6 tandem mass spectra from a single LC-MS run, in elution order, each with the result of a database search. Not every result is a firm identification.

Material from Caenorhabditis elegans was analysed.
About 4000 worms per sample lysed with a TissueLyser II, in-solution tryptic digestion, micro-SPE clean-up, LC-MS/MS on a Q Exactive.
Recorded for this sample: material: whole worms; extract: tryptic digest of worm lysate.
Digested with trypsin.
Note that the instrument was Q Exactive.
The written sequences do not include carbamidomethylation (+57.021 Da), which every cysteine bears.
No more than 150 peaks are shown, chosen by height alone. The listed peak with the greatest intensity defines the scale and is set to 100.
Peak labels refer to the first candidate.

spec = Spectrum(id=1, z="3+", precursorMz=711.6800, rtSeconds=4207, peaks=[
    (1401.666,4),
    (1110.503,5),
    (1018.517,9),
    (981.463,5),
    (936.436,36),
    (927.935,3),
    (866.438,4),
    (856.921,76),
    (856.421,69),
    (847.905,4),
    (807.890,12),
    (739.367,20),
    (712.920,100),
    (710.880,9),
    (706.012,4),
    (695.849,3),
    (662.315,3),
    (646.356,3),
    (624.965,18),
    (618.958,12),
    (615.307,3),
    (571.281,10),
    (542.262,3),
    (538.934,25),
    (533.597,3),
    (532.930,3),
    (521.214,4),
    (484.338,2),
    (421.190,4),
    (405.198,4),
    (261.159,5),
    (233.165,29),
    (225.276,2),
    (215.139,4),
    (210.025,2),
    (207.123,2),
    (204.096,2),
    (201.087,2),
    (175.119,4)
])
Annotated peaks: [(175.119, "y1 +R"), (1018.517, "y9"), (695.849, "y12++ +SER"), (739.367, "y13++ +S"), (807.890, "y14++ +H"), (856.421, "y15++ +P"), (571.281, "y15+++"), (936.436, "y16++ +C"), (261.159, "b2 +FI"), (421.190, "b3 +C"), (847.905, "y15-NH3++"), (233.165, "a2"), (215.139, "internal TL"), (856.921, "y15++ iso1")]
Rank 1: FICPHSSERPVTLNMGMR selected as M+1
Est. probability: 0.90

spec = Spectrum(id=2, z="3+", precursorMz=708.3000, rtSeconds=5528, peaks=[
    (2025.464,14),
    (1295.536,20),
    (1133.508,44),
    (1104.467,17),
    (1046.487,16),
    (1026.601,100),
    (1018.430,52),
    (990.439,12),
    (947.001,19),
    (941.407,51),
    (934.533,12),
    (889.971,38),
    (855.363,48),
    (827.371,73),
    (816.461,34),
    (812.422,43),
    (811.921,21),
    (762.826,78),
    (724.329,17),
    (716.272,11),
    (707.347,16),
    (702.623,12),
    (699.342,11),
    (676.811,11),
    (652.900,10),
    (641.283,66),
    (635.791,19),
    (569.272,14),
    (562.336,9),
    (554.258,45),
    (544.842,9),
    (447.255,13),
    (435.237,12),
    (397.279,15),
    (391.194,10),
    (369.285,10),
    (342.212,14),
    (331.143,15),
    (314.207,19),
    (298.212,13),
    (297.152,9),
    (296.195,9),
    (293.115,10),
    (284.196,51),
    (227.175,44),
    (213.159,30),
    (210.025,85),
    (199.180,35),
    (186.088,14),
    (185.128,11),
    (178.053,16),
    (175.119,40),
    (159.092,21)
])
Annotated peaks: [(175.119, "y1 +R"), (391.194, "y3 +TD"), (554.258, "y4 +Y"), (641.283, "y5 +S"), (827.371, "y6 +W"), (941.407, "y7 +N"), (1104.467, "y8 +Y"), (724.329, "b6"), (855.363, "b7 +M"), (1018.430, "b8 +Y"), (1295.536, "b10 +YN"), (990.439, "a8"), (159.092, "imm W")]
Rank 1: SRETYSMYYNWSYTDR selected as M+1
Est. probability: 0.99

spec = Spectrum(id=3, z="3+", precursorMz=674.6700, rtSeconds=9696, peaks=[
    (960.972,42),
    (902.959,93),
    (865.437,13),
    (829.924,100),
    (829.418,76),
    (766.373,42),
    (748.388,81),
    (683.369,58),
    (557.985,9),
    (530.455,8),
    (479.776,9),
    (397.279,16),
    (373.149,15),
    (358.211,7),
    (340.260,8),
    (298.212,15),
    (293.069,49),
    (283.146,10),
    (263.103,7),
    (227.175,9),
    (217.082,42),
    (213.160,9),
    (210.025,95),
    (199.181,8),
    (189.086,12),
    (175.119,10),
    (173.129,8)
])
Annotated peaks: [(175.119, "y1 +R"), (479.776, "y8++"), (683.369, "y11++ +YLM"), (829.418, "y13++ +YE"), (902.959, "y14++ +F"), (217.082, "b2 +TD"), (189.086, "a2"), (829.924, "y13++ iso1")]
Rank 1: TDFYEYLMVVENSVRR selected as M+1
Est. probability: 0.90

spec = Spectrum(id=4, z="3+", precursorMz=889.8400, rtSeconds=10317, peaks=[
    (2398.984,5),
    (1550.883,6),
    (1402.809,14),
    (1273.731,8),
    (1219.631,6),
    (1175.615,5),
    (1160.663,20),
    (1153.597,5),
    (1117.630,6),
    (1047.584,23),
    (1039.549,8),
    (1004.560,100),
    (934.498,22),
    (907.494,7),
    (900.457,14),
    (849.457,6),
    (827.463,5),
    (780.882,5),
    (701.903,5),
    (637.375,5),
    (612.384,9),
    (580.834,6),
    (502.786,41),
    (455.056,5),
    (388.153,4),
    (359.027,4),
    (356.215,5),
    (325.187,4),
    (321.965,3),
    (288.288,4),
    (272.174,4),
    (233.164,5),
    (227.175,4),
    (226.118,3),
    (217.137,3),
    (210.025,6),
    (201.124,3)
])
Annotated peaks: [(612.384, "y5"), (907.494, "y8 +SAH"), (1004.560, "y9 +P"), (502.786, "y9++"), (1117.630, "y10 +I"), (934.498, "b8"), (1047.584, "b9 +I"), (1160.663, "b10 +L"), (580.834, "b10++"), (1273.731, "b11 +L"), (637.375, "b11++"), (1402.809, "b12 +E"), (701.903, "b12++"), (201.124, "a2"), (227.175, "internal LL"), (325.187, "internal PNI"), (356.215, "internal LLE")]
Rank 1: DLLVDHQIILLEFIPSAHPNILR selected as M+1
Est. probability: 0.90

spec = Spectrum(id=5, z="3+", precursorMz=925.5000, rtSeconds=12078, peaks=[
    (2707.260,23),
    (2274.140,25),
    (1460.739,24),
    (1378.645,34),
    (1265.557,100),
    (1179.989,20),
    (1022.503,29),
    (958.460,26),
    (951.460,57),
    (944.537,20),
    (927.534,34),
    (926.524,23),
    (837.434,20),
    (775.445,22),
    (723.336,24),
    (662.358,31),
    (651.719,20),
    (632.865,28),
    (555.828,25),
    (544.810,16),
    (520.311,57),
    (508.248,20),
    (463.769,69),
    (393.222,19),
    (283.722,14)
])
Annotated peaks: [(393.222, "y3 +AFR"), (508.248, "y4 +D"), (723.336, "y6 +SQ"), (951.460, "y8 +DL"), (1022.503, "y9 +A"), (1265.557, "y11 +NE"), (1378.645, "y12 +L"), (463.769, "b9++"), (520.311, "b10++ +L"), (555.828, "b11++ +A"), (632.865, "b13-H2O++")]
Rank 1: NIKSEIAAVLAATILNEADLSQDAFR selected as M+1
Est. probability: 0.90

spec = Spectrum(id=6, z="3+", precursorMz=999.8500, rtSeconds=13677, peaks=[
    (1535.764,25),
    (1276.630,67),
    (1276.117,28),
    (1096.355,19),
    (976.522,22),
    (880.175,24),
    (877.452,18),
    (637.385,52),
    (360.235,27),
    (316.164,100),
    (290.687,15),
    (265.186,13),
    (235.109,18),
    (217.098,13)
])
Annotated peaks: [(360.235, "y3 +GKR"), (877.452, "y8"), (976.522, "y9 +V"), (235.109, "b2 +FS"), (217.098, "b2-H2O"), (316.164, "b3-H2O")]
Rank 1: FSVLNGSAIEMAGAISMILDVAFSPDGKR selected as M+1
Est. probability: 0.30
Also possible: FSVLN[+0.9840]GSAIEMAGAISMILDVAFSPDGKR (0.25)